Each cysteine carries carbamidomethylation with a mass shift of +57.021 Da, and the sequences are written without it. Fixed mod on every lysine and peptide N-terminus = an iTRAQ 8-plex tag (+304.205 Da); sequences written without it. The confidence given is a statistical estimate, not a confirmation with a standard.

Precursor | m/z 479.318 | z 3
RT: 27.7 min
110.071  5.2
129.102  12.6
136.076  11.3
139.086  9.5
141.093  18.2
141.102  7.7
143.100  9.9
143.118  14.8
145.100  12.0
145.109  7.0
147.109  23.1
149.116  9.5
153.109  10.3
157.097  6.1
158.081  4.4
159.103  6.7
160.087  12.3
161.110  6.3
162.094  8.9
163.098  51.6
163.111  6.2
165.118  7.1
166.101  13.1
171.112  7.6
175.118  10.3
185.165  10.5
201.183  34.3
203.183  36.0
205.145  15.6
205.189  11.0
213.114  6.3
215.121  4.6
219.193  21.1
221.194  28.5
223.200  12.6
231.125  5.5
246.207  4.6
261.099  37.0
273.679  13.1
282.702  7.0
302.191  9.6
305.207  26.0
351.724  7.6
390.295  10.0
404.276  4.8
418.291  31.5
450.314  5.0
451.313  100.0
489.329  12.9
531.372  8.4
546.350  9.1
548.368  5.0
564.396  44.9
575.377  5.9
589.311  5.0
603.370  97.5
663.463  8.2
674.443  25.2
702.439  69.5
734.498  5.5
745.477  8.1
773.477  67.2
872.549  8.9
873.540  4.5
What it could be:
1. LAGGVAVIK - confident
PTMs: only the fixed ones
Chemical formula: C52[13C]14H118N16[15N]2O16
Monoisotopic mass: 1434.9384 Da
Matched intensity: 52%
Backbone bonds with an ion: 8 of 8
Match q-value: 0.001
Order taken from the database: none
Peak labels:
- 451.313: y1+
- 603.370: b4+
- 702.439: b5+
- 773.477: b6+
- 564.396: y2+
- 418.291: b1+
- 305.207: intact tag
- 674.443: a5+
- 143.118: internal VA-CO
- 489.329: b2+
- 129.102: internal GV-CO
- 390.295: a1+
- 546.350: b3+
- 872.549: b7+
- 663.463: y3+
- 745.477: a6+
- 171.112: internal VA
- 282.702: y2++
- 157.097: internal GV
- 575.377: a4+
- 734.498: y4+

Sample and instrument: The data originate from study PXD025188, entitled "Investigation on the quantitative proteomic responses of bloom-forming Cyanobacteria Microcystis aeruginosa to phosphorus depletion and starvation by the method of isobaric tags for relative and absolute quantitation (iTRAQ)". Sampled organism(s): Microcystis aeruginosa. Experimental condition: strain: FACHB-905; material: cells; medium: BG-11 with varied phosphorus; time: 7 days; mixed conditions: phosphorus 5.4 mg/L (2 replicates), 0.054 mg/L (3 replicates), 0 mg/L (3 replicates); fraction: SCX fraction 10. Digest: trypsin. Data were collected with HCD fragmentation on Q Exactive HF.